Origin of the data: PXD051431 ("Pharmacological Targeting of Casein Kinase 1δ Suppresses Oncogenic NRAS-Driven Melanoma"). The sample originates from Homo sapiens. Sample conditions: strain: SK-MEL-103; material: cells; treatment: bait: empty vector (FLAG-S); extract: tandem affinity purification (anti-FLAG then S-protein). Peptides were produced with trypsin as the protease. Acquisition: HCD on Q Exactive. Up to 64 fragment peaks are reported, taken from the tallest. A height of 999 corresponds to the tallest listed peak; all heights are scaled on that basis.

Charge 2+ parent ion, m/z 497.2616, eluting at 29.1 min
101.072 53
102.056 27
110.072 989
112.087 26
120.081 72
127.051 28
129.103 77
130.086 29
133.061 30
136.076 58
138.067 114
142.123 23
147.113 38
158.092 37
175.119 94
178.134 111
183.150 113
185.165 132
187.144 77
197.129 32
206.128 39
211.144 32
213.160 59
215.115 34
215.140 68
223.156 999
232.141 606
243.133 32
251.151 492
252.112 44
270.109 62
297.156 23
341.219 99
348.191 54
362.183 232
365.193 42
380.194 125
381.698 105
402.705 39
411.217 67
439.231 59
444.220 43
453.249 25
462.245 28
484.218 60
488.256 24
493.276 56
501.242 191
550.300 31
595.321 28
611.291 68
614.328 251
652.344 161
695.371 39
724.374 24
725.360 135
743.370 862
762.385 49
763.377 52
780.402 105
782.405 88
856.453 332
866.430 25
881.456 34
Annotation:
y1+ 175.119
y2+ 232.141
y4+ 444.220
y5+ 501.242
y6+ 614.328
y7+ 743.370
y8+ 856.453
b2+ 251.151
b3+ 380.194
b4+ 493.276
b5+ 550.300
b7+ 762.385
y1-NH3+ 158.092
y2-NH3+ 215.115
y5-NH3+ 484.218
y7-H2O+ 725.360
b3-H2O+ 362.183
a2+ 223.156
p-H2O++ 488.256
int IE-CO 215.140
int IE 243.133
int GPD 270.109
E immonium 102.056
H immonium 110.072
R-NH3 immonium 112.087
Match: HIEIGPDGR (0.99)
Modified residues: none; Error: +4.7 ppm; Neutral mass: 992.509 Da; Specificity: one end was not made by the enzyme; Order not fixed by the main ion series: P6-D7